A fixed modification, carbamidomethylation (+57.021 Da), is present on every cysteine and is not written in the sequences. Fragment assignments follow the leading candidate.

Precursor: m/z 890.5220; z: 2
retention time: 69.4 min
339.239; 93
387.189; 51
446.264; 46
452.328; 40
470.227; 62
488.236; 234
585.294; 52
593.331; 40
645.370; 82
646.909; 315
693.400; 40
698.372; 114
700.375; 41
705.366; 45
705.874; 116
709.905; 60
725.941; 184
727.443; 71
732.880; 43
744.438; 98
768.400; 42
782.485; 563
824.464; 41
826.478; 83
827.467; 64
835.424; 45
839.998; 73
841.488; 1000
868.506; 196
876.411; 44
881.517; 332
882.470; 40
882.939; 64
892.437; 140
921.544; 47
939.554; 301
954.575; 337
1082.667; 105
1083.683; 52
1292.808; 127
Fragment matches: 339.239 is internal PIK, 387.189 is b4+, 470.227 is b5-H2O+, 488.236 is b5+, 585.294 is b6+, 645.370 is y7+, 646.909 is y13++, 698.372 is b7+, 709.905 is b15-NH3++, 725.941 is y15++, 744.438 is y8+, 782.485 is y16++, 824.464 is y9-NH3+, 839.998 is y17++, 841.488 is y9+, 881.517 is precursor-H2O++, 921.544 is b9-H2O+, 939.554 is b9+, 954.575 is y10+, 1082.667 is y11+, 1292.808 is y13+
Candidates, best first:
#1 TDIGTPIKIPVGAATLGR, probability 0.99
Share of listed intensity explained: 77% | Bonds covered: 11 of 17 | Neutral mass: 1779.029 Da | Termini: one end was not made by the enzyme | Residues the ladder does not order: G12-R18

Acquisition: The analysed material came from Adineta vaga. The sample: material: whole animal soluble protein extract. Digestion enzyme: trypsin. Measurements were performed with timsTOF Pro as the instrument.